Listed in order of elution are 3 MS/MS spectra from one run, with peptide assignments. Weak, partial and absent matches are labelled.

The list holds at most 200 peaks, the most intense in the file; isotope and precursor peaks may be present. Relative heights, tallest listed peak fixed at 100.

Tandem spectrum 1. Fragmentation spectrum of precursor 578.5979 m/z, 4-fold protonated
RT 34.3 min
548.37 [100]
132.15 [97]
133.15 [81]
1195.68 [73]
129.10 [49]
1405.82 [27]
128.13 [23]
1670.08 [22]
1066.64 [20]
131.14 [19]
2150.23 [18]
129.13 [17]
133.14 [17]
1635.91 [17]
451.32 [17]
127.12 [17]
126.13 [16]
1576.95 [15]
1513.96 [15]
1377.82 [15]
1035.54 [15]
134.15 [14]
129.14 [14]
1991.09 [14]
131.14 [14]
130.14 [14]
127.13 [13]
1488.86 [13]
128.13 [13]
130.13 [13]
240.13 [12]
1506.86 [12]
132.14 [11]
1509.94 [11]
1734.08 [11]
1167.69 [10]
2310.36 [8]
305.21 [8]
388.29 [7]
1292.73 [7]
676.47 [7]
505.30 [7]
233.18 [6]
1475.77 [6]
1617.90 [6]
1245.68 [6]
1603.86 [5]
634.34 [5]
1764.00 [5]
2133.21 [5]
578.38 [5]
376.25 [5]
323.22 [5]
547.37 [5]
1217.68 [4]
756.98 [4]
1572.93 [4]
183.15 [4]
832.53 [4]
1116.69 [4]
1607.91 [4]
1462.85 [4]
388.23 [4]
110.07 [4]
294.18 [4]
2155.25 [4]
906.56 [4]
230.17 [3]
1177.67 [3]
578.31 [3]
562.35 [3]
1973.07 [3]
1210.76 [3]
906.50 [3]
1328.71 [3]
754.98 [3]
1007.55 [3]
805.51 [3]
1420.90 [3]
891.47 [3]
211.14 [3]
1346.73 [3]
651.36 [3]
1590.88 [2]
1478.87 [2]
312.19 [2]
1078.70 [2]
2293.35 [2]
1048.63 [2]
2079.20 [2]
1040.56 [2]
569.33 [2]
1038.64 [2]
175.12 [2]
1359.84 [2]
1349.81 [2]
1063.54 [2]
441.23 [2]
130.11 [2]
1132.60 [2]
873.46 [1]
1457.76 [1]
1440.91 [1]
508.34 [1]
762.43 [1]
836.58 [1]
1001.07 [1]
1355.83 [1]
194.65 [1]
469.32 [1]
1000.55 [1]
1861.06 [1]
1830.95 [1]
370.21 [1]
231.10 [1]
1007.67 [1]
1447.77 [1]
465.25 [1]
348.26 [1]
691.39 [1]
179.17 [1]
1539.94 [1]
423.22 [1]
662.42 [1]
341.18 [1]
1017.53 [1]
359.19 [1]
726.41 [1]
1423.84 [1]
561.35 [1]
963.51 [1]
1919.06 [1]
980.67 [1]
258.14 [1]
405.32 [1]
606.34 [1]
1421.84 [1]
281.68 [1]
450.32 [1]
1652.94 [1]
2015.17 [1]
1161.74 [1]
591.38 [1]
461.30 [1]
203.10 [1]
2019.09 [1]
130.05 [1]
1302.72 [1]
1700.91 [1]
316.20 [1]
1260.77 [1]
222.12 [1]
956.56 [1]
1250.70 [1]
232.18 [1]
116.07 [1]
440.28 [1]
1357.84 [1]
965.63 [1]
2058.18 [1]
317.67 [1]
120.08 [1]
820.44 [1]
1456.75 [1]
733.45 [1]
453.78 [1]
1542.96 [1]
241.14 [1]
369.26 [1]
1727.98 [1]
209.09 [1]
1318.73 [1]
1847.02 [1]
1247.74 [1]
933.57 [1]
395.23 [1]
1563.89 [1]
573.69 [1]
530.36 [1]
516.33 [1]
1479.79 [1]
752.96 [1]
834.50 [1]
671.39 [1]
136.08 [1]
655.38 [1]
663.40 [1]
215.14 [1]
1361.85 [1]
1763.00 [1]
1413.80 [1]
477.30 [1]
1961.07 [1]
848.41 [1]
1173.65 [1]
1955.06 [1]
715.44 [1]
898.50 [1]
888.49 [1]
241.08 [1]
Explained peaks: 451.32 -> y1 | 548.37 -> y2 | 980.67 -> y3 | 1210.76 -> y5 | 1420.90 -> y7 | 762.43 -> b4 | 891.47 -> b5 | 1764.00 -> b10 | 1861.06 -> b11 | 530.36 -> y2-H2O | 873.46 -> b5-H2O | 305.21 -> cleaved tag | 126.13 -> reporter ion | 127.12 -> reporter ion | 127.13 -> reporter ion | 128.13 -> reporter ion | 128.13 -> reporter ion | 129.13 -> reporter ion | 129.14 -> reporter ion | 130.13 -> reporter ion | 130.14 -> reporter ion | 131.14 -> reporter ion | 131.14 -> reporter ion | 132.14 -> reporter ion | 132.15 -> reporter ion | 133.14 -> reporter ion | 133.15 -> reporter ion | 134.15 -> reporter ion
Potential peptides:
1. AEEK[+304.2071]EPLTEK[+304.2071]PK[+304.2071]	uncertain, 55%

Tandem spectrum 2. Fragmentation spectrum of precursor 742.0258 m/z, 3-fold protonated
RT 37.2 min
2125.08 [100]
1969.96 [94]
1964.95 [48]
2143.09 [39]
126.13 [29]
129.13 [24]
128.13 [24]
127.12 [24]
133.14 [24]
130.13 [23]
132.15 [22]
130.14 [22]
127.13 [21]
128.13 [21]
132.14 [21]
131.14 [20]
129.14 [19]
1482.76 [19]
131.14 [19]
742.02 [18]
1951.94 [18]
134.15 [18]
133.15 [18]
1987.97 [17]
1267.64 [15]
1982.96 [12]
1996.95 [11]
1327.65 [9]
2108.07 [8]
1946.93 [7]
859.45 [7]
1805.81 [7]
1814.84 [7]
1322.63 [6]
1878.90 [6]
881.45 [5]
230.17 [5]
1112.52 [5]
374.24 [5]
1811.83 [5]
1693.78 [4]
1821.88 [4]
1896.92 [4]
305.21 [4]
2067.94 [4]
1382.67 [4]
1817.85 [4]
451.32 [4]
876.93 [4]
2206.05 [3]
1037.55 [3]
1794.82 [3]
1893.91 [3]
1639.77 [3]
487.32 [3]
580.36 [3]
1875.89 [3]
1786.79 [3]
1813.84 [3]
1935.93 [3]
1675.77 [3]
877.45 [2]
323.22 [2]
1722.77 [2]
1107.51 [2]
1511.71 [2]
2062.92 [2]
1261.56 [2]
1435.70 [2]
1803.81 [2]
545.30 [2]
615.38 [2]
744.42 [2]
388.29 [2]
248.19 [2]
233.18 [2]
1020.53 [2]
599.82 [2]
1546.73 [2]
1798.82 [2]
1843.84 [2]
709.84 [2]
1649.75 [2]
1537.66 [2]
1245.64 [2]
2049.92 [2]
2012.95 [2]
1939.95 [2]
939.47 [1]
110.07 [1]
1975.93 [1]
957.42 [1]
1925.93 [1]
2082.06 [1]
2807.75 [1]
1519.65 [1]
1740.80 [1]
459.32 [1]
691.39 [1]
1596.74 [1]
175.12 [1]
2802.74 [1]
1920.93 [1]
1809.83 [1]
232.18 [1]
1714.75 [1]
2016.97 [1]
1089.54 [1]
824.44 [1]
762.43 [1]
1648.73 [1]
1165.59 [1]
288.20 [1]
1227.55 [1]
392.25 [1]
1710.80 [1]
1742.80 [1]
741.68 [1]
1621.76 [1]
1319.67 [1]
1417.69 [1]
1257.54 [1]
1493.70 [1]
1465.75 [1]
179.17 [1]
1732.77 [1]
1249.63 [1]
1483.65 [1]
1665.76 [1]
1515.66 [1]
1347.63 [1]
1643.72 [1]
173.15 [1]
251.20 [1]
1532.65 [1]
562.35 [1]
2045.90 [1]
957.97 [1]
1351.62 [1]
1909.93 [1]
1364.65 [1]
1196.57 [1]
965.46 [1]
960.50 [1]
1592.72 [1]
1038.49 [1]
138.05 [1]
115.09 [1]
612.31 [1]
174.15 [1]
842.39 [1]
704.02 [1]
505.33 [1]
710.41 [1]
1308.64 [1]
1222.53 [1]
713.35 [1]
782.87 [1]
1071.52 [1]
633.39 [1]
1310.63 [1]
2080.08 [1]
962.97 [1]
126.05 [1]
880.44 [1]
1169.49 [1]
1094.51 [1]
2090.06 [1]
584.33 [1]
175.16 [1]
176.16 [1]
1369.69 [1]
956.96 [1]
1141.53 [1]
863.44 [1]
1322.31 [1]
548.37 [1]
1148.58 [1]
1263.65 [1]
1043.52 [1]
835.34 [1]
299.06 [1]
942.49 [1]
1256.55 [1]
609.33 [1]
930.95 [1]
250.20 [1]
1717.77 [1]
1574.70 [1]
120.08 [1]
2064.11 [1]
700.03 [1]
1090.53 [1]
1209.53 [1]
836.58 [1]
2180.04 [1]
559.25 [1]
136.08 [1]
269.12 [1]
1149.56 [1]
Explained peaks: 451.32 -> y1 | 580.36 -> y2 | 881.45 -> y5 | 1037.55 -> y6 | 1267.64 -> y8 | 1382.67 -> y9 | 1511.71 -> y10 | 1639.77 -> y11 | 876.93 -> y12++ | 713.35 -> b3 | 842.39 -> b4 | 957.42 -> b5 | 1515.66 -> b10 | 562.35 -> y2-H2O | 691.39 -> y3-H2O | 863.44 -> y5-H2O | 1020.53 -> y6-NH3 | 1148.58 -> y7-H2O | 1149.56 -> y7-NH3 | 1249.63 -> y8-H2O | 1493.70 -> y10-H2O | 1621.76 -> y11-H2O | 487.32 -> b2-H3PO4 | 615.38 -> b3-H3PO4 | 744.42 -> b4-H3PO4 | 859.45 -> b5-H3PO4 | 960.50 -> b6-H3PO4 | 1089.54 -> b7-H3PO4 | 1169.49 -> b7-H2O | 1245.64 -> b8-H3PO4 | 1417.69 -> b10-H3PO4 | 1546.73 -> b11-H3PO4 | 1675.77 -> b12-H3PO4 | 742.02 -> precursor+++ | 305.21 -> cleaved tag | 126.13 -> reporter ion | 127.12 -> reporter ion | 127.13 -> reporter ion | 128.13 -> reporter ion | 128.13 -> reporter ion | 129.13 -> reporter ion | 129.14 -> reporter ion | 130.13 -> reporter ion | 130.14 -> reporter ion | 131.14 -> reporter ion | 131.14 -> reporter ion | 132.14 -> reporter ion | 132.15 -> reporter ion | 133.14 -> reporter ion | 133.15 -> reporter ion | 134.15 -> reporter ion
Potential peptides:
1. [+304.2071]-S[+79.9663]IQEDTERGDEEK[+304.2071]	probable, 90%

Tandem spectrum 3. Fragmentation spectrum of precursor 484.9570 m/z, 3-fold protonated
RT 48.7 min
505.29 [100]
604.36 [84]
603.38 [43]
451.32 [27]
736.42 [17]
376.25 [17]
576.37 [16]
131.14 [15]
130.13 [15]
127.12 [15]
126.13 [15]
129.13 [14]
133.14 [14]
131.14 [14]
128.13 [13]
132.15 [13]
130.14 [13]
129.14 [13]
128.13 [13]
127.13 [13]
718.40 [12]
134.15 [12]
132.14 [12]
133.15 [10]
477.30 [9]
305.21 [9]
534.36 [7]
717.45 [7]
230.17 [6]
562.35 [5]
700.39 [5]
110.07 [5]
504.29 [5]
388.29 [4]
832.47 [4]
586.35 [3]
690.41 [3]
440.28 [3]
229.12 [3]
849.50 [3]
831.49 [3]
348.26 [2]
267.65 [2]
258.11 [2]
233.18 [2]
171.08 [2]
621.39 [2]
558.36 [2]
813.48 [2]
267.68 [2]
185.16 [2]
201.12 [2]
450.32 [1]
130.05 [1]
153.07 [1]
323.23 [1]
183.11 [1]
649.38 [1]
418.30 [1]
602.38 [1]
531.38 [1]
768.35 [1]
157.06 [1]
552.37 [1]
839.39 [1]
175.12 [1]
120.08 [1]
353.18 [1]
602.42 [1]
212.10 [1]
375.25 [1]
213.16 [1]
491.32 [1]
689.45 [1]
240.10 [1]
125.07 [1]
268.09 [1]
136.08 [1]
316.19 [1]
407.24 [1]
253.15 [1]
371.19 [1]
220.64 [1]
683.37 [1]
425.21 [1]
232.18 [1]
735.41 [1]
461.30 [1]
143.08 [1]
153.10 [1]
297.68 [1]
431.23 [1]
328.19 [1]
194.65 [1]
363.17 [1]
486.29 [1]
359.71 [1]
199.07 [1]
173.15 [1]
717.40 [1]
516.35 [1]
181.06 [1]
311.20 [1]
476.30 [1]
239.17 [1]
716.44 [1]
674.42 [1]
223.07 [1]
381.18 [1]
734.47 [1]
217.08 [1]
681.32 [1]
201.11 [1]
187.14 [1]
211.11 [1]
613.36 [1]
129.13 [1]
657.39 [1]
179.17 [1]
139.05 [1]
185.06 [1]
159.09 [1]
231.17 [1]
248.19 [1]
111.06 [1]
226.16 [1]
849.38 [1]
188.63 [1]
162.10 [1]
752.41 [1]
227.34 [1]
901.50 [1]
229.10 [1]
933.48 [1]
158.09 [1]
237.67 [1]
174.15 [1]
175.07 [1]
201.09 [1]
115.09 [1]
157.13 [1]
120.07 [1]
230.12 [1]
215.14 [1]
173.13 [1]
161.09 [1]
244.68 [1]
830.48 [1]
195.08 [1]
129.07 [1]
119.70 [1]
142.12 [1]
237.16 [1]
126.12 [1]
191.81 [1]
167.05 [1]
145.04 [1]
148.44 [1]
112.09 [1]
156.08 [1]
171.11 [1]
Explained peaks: 451.32 -> y1 | 226.16 -> y1++ | 534.36 -> y2 | 267.68 -> y2++ | 621.39 -> y3 | 311.20 -> y3++ | 736.42 -> y4 | 849.50 -> y5 | 376.25 -> b1 | 505.29 -> b2 | 604.36 -> b3 | 717.45 -> b4 | 832.47 -> b5 | 516.35 -> y2-H2O | 603.38 -> y3-H2O | 718.40 -> y4-H2O | 359.71 -> y4-H2O++ | 831.49 -> y5-H2O | 586.35 -> b3-H2O | 901.50 -> b6-H2O | 348.26 -> a1 | 477.30 -> a2 | 576.37 -> a3 | 689.45 -> a4 | 143.08 -> int(ST[-18.0106]-CO) | 153.07 -> int(ST[-18.0106]-H2O) | 171.08 -> int(ST[-18.0106]) | 185.16 -> int(VL-CO) | 201.12 -> int(EV-CO) | 211.11 -> int(EV-H2O) | 213.16 -> int(VL) | 229.12 -> int(EV) | 328.19 -> int(VLD) | 305.21 -> cleaved tag | 126.12 -> reporter ion | 126.13 -> reporter ion | 127.12 -> reporter ion | 127.13 -> reporter ion | 128.13 -> reporter ion | 128.13 -> reporter ion | 129.13 -> reporter ion | 129.13 -> reporter ion | 129.14 -> reporter ion | 130.13 -> reporter ion | 130.14 -> reporter ion | 131.14 -> reporter ion | 131.14 -> reporter ion | 132.14 -> reporter ion | 132.15 -> reporter ion | 133.14 -> reporter ion | 133.15 -> reporter ion | 134.15 -> reporter ion | 230.12 -> int(EV) isotope
Potential peptides:
1. [+304.2071]-AEVLDST[-18.0106]K[+304.2071]	uncertain, 60%
2. [+304.2071]-AEVLDS[-18.0106]TK[+304.2071]	outside chance, 30%

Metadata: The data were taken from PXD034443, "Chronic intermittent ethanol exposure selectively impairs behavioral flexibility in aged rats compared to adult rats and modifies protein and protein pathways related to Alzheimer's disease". Sample source (organism): Rattus norvegicus. Hippocampus homogenized in 8 M urea/HEPES by sonication, reduced with TCEP, alkylated with iodoacetamide, trypsin digested; TMTpro labelled, fractionated, phosphopeptides enriched for phospho runs; analysed on Q Exactive HF. Sample conditions: material: hippocampus; time: young adult (8 weeks old at start); tmt mix: ethanol gavage and water gavage rats; fraction: 22. Enzyme used for proteolysis: trypsin. The data come from Q Exactive HF.